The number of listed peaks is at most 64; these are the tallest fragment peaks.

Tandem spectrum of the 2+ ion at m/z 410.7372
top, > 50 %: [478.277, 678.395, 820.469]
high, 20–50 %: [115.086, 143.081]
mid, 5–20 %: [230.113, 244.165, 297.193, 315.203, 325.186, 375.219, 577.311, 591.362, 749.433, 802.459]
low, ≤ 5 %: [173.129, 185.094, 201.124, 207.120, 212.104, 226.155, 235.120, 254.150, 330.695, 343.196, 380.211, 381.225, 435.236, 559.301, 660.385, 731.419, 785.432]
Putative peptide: AASLPHPK 99%
Modifications: none
Elemental formula: C37H61N11O10
Theoretical neutral mass: 819.4603 Da
Matched intensity: 93%
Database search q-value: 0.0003
Assignments:
ion	m/z
a2	115.086
b2	143.081
SL-CO internal	173.129
SL internal	201.124
b3-H2O	212.104
y2-H2O	226.155
b3	230.113
PH internal	235.120
y2	244.165
a4	315.203
b4-H2O	325.186
y6-H2O(2+)	330.695
b4	343.196
y7(2+)	375.219
y3	381.225
SLPH internal	435.236
y4	478.277
b6-H2O	559.301
b6	577.311
y5	591.362
y6-H2O	660.385
y6	678.395
y7-H2O	731.419
y7	749.433
precursor	820.469

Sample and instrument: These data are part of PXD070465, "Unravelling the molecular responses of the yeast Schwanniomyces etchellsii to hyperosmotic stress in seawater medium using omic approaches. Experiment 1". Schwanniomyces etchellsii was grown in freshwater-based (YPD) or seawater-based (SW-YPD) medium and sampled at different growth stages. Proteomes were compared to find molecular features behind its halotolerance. Sample conditions: organism: Schwanniomyces etchellsii; strain: CECT 11406; material: yeast cells. The protein sample was treated with trypsin for digestion. The peptides were measured on TripleTOF 6600+.